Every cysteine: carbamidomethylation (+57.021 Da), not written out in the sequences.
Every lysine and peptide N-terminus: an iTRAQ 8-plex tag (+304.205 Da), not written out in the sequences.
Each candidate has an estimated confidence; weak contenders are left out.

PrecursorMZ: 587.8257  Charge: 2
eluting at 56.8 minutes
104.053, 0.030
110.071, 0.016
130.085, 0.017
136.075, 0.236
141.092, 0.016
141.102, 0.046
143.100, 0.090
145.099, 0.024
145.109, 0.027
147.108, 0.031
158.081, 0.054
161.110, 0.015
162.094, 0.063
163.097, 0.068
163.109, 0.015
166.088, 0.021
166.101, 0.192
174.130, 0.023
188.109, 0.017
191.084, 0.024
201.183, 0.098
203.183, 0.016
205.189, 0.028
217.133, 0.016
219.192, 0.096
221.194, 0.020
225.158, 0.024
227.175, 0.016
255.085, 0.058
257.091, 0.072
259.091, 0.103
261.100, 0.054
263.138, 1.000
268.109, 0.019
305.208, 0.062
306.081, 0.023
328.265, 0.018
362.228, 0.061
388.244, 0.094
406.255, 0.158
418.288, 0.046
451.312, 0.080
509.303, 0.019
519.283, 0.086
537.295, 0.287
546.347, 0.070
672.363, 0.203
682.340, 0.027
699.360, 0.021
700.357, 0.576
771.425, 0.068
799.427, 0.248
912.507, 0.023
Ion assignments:
166.088 → y1 +F
263.138 → y2 +P
406.255 → b1 +T
537.295 → b2 +M
700.357 → b3 +Y
799.427 → b4 +V
912.507 → b5 +I
519.283 → b2-18
682.340 → b3-18
509.303 → a2
672.363 → a3
771.425 → a4
104.053 → M immonium
136.075 → Y immonium
305.208 → tag ion
What it could be: {"TMYVIPF": "probable", "TMYVLPF": "unlikely"}
These differ only by I and L, which have the same mass.
Modifications: only the fixed ones; Precursor mass error: -3.6 ppm; Share of listed intensity explained: 63%; Neutral mass: 1173.637 Da

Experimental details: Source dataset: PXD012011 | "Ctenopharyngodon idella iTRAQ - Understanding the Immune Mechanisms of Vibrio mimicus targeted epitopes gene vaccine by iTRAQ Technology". Sample from Ctenopharyngodon idella. Peptides were generated by digestion with trypsin. The mass spectrometer was Q Exactive.